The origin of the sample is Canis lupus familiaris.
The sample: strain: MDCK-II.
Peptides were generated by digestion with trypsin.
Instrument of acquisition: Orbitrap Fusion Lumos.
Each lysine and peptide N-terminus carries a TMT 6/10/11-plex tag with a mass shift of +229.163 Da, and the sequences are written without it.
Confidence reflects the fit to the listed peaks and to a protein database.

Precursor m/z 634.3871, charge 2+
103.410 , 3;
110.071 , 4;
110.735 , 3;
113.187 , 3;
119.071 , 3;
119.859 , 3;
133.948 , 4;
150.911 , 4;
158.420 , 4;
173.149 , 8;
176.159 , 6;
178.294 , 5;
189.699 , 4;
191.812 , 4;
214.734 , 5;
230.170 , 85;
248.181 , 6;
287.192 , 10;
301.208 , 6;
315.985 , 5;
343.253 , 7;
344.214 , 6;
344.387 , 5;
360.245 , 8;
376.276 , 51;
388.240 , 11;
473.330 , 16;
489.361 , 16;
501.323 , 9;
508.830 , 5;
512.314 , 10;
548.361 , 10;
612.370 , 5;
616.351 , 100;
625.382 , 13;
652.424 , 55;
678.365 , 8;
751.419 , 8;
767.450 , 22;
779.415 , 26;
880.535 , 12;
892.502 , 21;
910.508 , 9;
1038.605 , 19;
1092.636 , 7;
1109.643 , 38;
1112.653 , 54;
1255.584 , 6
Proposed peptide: GTLDYLK
Match probability: 0.99
Modified residues: only the fixed ones | Molecular formula: C53[13C]8H100N10[15N]2O16 | Calculated mass: 1266.7589 Da | Precursor error: +0.6 ppm | Explained intensity: 63% | Bond coverage: 6 of 6 | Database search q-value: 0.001 | Measured neutral mass: 1266.760 Da
Ion assignments:
376.276 → y1
489.361 → y2
652.424 → y3
767.450 → y4
880.535 → y5
287.192 → b1
388.240 → b2
501.323 → b3
616.351 → b4
779.415 → b5
892.502 → b6
360.245 → a2
473.330 → a3
751.419 → a5
625.382 → parent-H2O^2+
230.170 → tag ion